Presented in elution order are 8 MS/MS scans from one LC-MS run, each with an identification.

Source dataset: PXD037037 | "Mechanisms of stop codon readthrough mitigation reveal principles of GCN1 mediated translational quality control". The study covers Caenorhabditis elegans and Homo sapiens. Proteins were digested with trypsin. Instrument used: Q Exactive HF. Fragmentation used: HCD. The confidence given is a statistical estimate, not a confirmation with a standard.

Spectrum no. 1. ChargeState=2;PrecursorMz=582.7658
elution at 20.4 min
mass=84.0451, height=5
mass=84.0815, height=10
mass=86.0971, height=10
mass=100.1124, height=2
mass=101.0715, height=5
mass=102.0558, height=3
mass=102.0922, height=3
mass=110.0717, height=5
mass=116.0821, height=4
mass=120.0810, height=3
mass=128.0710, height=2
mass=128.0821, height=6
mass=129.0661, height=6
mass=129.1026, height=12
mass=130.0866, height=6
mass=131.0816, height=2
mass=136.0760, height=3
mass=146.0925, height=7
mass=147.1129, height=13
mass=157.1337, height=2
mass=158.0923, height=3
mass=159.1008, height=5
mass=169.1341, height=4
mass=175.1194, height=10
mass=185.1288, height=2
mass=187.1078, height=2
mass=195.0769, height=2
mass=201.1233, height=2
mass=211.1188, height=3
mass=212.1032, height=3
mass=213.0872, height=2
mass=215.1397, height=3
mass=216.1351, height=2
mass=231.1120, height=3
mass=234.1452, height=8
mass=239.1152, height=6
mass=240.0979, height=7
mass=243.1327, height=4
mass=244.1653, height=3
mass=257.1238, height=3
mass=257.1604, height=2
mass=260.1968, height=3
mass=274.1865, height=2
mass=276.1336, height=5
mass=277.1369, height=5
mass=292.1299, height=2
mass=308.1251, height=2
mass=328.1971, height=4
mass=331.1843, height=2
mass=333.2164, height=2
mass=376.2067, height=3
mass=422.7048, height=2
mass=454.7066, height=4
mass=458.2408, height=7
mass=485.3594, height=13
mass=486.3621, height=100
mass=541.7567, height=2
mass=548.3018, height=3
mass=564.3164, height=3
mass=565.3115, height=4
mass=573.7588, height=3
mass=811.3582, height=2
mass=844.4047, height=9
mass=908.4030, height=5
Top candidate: QQPDDSSM[Oxidation]LK, 90%
Backbone bonds with an ion: 4 of 9
Fragment ions: 84.05 = Q-NH3 immonium, 84.08 = K-NH3 immonium, 86.10 = L/I immonium, 101.07 = a1, 129.10 = y1-H2O, 130.09 = y1-NH3, 147.11 = y1, 239.12 = b2-H2O, 240.10 = b2-NH3, 257.12 = b2, 260.20 = y2, 422.70 = y8-CH4SO 2+, 454.71 = y8 2+, 573.76 = prec-H2O 2+, 811.36 = y7, 844.40 = y8-CH4SO, 908.40 = y8

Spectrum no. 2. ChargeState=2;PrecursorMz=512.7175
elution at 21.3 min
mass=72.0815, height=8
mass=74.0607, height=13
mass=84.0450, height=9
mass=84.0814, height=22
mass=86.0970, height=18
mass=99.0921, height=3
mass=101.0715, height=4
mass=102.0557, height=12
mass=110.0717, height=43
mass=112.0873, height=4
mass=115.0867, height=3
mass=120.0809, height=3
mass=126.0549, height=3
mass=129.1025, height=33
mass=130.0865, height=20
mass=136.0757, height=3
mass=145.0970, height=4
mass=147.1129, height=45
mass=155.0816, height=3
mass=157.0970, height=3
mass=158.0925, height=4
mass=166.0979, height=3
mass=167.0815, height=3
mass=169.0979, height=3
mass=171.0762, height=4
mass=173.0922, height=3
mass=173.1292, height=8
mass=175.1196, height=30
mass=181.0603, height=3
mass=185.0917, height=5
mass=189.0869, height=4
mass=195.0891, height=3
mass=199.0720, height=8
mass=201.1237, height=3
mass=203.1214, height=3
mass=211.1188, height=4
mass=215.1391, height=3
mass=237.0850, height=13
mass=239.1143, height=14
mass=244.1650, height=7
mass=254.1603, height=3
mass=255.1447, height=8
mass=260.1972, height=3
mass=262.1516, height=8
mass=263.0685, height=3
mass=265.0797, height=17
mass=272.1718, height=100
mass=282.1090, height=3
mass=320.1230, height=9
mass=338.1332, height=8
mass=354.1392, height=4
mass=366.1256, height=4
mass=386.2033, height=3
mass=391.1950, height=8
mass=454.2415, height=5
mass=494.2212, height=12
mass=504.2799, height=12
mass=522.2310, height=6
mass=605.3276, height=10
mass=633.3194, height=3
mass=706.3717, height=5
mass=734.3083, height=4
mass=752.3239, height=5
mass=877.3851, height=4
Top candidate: M[Oxidation]DEESIER, 90%
Backbone bonds with an ion: 5 of 7
Fragment ions: 84.05 = E-H2O immonium, 86.10 = L/I immonium, 102.06 = E immonium, 112.09 = R-NH3 immonium, 158.09 = y1-NH3, 175.12 = y1, 199.07 = b2-CH4SO, 263.07 = b2, 504.28 = y4, 633.32 = y5, 877.39 = y7

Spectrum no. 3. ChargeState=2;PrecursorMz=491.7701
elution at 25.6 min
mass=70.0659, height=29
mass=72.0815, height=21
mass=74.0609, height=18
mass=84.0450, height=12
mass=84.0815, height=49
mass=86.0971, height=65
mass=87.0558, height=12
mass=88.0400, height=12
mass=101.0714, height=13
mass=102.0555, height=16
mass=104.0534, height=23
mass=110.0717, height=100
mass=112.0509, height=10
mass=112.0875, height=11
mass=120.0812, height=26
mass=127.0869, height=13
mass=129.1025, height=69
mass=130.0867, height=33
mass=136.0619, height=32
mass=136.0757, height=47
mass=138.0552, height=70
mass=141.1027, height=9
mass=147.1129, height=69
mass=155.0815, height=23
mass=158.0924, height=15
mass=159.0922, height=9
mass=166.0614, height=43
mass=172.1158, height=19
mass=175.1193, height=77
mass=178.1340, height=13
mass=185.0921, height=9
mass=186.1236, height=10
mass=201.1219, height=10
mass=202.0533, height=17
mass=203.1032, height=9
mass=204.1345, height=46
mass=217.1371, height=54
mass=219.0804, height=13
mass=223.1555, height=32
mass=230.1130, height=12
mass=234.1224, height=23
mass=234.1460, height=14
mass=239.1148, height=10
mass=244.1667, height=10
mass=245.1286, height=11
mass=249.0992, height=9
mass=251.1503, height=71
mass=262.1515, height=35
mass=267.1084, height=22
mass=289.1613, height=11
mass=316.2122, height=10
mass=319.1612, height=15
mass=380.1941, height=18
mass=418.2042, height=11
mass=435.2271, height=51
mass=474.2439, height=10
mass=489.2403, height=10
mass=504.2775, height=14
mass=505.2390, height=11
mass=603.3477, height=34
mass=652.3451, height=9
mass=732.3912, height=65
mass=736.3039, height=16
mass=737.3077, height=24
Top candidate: LHEVIESR, 99%
Backbone bonds with an ion: 6 of 7
Fragment ions: 72.08 = V immonium, 84.05 = E-H2O immonium, 86.10 = L/I immonium, 102.06 = E immonium, 110.07 = H immonium, 112.09 = R-NH3 immonium, 158.09 = y1-NH3, 175.12 = y1, 223.16 = a2, 245.13 = y2-NH3, 251.15 = b2, 262.15 = y2, 380.19 = b3, 435.23 = y7 2+, 504.28 = y4, 603.35 = y5, 732.39 = y6

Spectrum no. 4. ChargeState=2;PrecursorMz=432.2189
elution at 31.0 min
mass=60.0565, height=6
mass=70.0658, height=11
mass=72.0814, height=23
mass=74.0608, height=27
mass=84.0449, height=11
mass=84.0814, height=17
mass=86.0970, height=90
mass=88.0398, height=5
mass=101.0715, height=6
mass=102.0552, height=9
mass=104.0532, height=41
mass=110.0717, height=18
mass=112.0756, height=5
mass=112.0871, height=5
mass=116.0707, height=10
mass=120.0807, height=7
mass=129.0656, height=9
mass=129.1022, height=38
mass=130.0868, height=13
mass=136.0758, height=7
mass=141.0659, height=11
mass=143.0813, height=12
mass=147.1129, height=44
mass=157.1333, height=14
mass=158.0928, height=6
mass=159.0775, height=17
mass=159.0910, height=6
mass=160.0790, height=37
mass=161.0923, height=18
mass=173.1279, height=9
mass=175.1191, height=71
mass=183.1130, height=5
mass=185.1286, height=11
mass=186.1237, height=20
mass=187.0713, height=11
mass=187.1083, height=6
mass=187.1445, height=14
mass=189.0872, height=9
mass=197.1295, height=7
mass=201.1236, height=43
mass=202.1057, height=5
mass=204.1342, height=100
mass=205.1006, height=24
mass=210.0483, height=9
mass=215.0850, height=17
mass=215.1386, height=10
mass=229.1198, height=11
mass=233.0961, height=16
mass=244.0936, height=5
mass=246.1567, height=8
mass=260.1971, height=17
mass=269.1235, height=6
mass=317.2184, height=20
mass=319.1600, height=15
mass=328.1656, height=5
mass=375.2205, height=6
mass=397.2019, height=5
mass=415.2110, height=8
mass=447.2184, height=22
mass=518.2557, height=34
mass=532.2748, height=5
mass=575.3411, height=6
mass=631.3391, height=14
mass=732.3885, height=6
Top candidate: MTIAGADGK, 99%
Backbone bonds with an ion: 7 of 8
Fragment ions: 74.06 = T immonium, 84.08 = K-NH3 immonium, 86.10 = L/I immonium, 88.04 = D immonium, 101.07 = int(AG-CO), 104.05 = M immonium, 129.07 = int(AG), 129.10 = y1-H2O, 130.09 = y1-NH3, 147.11 = y1, 157.13 = int(IA-CO), 159.08 = int(AD-CO), 185.13 = int(IA), 186.12 = y2-H2O, 187.07 = int(AD), 187.11 = y2-NH3, 187.14 = int(TI-CO), 197.13 = int(TI-H2O), 204.13 = y2, 205.10 = a2, 215.09 = b2-H2O, 215.14 = int(TI), 233.10 = b2, 244.09 = int(GAD), 319.16 = y3, 328.17 = b3-H2O, 447.22 = y5, 518.26 = y6, 631.34 = y7, 732.39 = y8

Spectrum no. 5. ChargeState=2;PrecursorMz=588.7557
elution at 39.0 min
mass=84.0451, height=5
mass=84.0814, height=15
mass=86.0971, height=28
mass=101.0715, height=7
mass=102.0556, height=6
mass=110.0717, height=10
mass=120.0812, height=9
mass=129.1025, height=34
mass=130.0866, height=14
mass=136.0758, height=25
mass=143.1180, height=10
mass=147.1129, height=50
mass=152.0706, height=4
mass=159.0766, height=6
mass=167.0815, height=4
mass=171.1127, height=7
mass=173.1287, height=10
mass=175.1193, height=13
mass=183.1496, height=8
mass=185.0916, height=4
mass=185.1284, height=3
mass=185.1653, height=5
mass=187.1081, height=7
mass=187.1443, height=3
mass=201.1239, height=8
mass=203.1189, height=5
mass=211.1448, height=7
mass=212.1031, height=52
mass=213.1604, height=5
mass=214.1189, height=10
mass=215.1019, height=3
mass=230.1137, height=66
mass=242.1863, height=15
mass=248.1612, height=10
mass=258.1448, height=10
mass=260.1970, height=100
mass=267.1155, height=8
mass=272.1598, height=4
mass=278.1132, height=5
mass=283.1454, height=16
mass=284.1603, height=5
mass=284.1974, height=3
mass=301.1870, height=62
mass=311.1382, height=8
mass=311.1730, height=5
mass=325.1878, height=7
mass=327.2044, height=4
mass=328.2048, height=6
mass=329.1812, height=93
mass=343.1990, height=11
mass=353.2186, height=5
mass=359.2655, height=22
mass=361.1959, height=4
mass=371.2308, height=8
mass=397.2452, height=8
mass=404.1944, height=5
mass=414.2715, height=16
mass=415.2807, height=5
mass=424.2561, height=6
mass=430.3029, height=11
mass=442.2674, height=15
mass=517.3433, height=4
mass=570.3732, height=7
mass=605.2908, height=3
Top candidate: M[Oxidation]FNYNAGDTK, 90%
Backbone bonds with an ion: 3 of 9
Fragment ions: 84.08 = K-NH3 immonium, 120.08 = F immonium, 129.10 = y1-H2O, 130.09 = y1-NH3, 136.08 = Y immonium, 147.11 = y1, 248.16 = y2, 267.12 = a2, 605.29 = y6

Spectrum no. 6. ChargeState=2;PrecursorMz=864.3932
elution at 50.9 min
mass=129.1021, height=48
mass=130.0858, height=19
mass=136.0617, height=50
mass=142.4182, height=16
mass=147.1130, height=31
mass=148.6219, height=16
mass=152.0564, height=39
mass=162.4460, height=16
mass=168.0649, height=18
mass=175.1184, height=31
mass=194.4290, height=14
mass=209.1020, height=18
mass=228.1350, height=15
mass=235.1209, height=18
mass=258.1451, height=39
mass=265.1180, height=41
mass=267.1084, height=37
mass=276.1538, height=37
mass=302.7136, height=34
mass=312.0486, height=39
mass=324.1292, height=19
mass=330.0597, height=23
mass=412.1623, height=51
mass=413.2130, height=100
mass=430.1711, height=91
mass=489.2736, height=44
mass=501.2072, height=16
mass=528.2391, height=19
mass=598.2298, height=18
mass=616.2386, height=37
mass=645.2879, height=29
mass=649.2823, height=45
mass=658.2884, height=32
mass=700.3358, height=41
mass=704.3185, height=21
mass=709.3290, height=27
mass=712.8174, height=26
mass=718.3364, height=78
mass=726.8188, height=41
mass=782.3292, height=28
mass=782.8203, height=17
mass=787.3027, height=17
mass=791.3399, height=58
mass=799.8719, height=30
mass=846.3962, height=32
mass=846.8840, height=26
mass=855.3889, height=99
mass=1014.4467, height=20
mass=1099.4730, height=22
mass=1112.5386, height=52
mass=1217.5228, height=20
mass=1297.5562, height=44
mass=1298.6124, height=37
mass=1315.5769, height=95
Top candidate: EYHADIREWDHEK, 99%
Backbone bonds with an ion: 10 of 12
Fragment ions: 129.10 = y1-H2O, 130.09 = y1-NH3, 147.11 = y1, 209.10 = int(HA), 258.15 = y2-H2O, 265.12 = a2, 267.11 = int(HE), 276.15 = y2, 324.13 = int(HAD), 412.16 = b3-H2O, 413.21 = y3, 430.17 = b3, 501.21 = b4, 528.24 = y4, 598.23 = b5-H2O, 616.24 = b5, 649.28 = b10-H2O 2+, 658.29 = b10 2+, 709.33 = y11-H2O 2+, 718.34 = y11 2+, 726.82 = b11 2+, 782.33 = b12-H2O 2+, 782.82 = b12-NH3 2+, 791.34 = b12 2+, 799.87 = y12 2+, 855.39 = prec-H2O 2+, 1014.45 = b8, 1112.54 = y8, 1297.56 = b10-H2O, 1298.61 = y10, 1315.58 = b10

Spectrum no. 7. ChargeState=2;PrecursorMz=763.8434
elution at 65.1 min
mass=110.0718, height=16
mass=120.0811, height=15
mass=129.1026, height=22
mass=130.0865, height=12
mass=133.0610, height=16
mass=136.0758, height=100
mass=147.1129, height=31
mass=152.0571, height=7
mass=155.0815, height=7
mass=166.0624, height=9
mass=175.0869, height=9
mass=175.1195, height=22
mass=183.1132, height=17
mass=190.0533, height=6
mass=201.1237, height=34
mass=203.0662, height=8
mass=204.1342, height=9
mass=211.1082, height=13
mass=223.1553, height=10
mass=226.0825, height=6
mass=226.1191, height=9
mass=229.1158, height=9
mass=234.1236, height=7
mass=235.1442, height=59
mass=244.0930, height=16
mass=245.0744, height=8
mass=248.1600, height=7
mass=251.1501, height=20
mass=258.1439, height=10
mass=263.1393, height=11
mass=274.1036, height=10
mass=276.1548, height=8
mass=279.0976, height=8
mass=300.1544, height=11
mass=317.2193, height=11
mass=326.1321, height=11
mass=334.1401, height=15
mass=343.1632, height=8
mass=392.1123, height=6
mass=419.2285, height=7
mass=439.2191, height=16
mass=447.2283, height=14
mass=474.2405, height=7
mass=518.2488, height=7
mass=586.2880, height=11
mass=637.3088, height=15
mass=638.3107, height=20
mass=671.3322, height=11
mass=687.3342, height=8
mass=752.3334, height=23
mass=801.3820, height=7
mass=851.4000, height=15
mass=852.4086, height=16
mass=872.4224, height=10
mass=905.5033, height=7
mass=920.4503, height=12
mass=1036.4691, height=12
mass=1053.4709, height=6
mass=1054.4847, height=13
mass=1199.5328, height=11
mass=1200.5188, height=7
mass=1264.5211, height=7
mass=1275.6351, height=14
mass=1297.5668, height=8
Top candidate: SDAFDAPQGTAMSTK, 90%
Backbone bonds with an ion: 5 of 14
Fragment ions: 120.08 = F immonium, 129.10 = y1-H2O, 130.09 = y1-NH3, 147.11 = y1, 203.07 = b2, 248.16 = y2, 274.10 = b3, 920.45 = y9

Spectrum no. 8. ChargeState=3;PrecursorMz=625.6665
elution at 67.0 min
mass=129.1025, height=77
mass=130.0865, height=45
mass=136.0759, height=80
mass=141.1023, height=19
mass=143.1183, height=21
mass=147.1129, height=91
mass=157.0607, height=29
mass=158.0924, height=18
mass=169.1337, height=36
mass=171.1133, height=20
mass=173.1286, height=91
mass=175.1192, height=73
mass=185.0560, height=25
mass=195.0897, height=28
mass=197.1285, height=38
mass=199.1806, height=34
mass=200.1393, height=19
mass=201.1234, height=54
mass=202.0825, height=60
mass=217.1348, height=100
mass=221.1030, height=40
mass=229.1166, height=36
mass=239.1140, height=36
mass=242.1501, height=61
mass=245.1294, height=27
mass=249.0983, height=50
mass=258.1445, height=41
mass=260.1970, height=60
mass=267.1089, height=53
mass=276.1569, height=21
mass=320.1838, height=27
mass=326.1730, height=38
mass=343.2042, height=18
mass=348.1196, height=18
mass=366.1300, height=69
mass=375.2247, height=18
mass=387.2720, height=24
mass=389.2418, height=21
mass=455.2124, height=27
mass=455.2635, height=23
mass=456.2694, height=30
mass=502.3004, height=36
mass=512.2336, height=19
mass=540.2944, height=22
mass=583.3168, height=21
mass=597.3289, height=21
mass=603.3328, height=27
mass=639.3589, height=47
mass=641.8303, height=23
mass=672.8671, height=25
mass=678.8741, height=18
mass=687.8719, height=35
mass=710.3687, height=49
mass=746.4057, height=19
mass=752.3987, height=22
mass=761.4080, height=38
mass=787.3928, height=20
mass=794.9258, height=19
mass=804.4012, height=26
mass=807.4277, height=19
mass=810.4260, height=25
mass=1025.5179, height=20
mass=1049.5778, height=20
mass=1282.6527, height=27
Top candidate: GAILTHGSLSNNAHDIVR, 90%
Backbone bonds with an ion: 7 of 17
Fragment ions: 158.09 = y1-NH3, 175.12 = y1, 242.15 = b3, 320.18 = y5 2+, 387.27 = y3, 502.30 = y4, 639.36 = y5, 641.83 = y12 2+, 1025.52 = y9, 1282.65 = y12